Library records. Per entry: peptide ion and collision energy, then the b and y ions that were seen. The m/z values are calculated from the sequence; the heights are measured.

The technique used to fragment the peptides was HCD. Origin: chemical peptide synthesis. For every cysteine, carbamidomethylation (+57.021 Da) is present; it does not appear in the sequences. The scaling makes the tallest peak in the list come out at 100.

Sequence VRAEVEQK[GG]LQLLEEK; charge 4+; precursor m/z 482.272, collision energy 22
[147.113,16] y1,
[256.177,4] b2,
[259.645,12] y4^2+,
[276.155,15] y2,
[278.166,8] b5^2+,
[316.187,9] y5^2+,
[342.687,25] b6^2+,
[405.198,42] y3,
[406.717,7] b7^2+,
[432.574,24] b10^3+,
[436.758,7] y7^2+,
[456.257,100] b4,
[470.268,8] b11^3+,
[518.282,81] y4,
[527.786,37] b8^2+,
[555.325,53] b5,
[557.827,23] y8^2+,
[584.328,46] b9^2+,
[621.856,27] y9^2+,
[631.366,83] y5,
[648.357,73] b10^2+,
[684.367,21] b6,
[686.378,12] y10^2+,
[704.899,43] b11^2+,
[759.425,23] y6,
[812.426,12] b7

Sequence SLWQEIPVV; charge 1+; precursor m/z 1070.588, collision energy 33
[201.123,15] b2,
[217.155,6] y2,
[314.207,41] y3,
[387.203,43] b3,
[427.292,11] y4,
[515.261,39] b4,
[644.304,100] b5,
[757.388,12] b6

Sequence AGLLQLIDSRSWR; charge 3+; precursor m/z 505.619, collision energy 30
[129.066,3] b2,
[175.119,7] y1,
[242.150,31] b3,
[346.185,32] y5^2+,
[355.234,6] b4,
[403.699,6] y6^2+,
[448.230,2] y3,
[460.241,14] y7^2+,
[483.293,2] b5,
[516.783,43] y8^2+,
[580.812,100] y9^2+,
[637.354,100] y10^2+,
[691.363,2] y5,
[693.896,16] y11^2+,
[722.407,24] y12^2+

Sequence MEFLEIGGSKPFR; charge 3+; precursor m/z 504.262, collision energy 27
[175.119,2] y1,
[261.090,28] b2,
[346.198,1] y6^2+,
[374.709,6] y7^2+,
[408.159,5] b3,
[419.240,8] y3,
[431.251,15] y8^2+,
[495.772,23] y9^2+,
[547.335,2] y4,
[552.314,30] y10^2+,
[625.848,100] y11^2+,
[634.367,1] y5,
[690.370,45] y12^2+,
[691.389,8] y6,
[748.410,24] y7,
[861.494,12] y8,
[990.537,10] y9,
[1103.621,2] y10

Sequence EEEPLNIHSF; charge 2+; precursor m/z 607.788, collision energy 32
[166.086,22] y1,
[253.118,16] y2,
[259.092,46] b2,
[390.177,77] y3,
[414.224,60] y7^2+,
[503.261,21] y4,
[617.304,45] y5,
[730.388,28] y6,
[827.441,100] y7,
[956.484,7] y8

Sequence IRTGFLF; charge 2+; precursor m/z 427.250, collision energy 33
[166.086,77] y1,
[270.192,5] b2,
[279.170,6] y2,
[428.262,10] b4,
[575.330,100] b5,
[688.414,41] b6,
[740.409,2] y6

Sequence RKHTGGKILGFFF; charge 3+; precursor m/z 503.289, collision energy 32
[166.086,100] y1,
[262.159,4] b4^2+,
[285.203,13] b2,
[313.155,48] y2,
[383.228,8] b7^2+,
[422.262,15] b3,
[439.770,16] b8^2+,
[496.312,16] b9^2+,
[523.310,4] b4,
[524.822,20] b10^2+,
[598.357,91] b11^2+,
[637.353,5] b6,
[671.891,32] b12^2+,
[765.448,4] b7,
[878.532,6] b8,
[991.616,3] b9

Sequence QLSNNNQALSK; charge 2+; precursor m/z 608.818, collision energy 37
[147.113,34] y1,
[234.145,100] y2,
[242.150,17] b2,
[329.182,4] b3,
[347.229,36] y3,
[418.266,42] y4,
[443.225,1] b4,
[546.325,12] y5,
[660.367,18] y6,
[671.311,3] b6,
[774.410,18] y7,
[888.453,12] y8,
[975.485,42] y9,
[1070.522,2] b10,
[1088.569,4] y10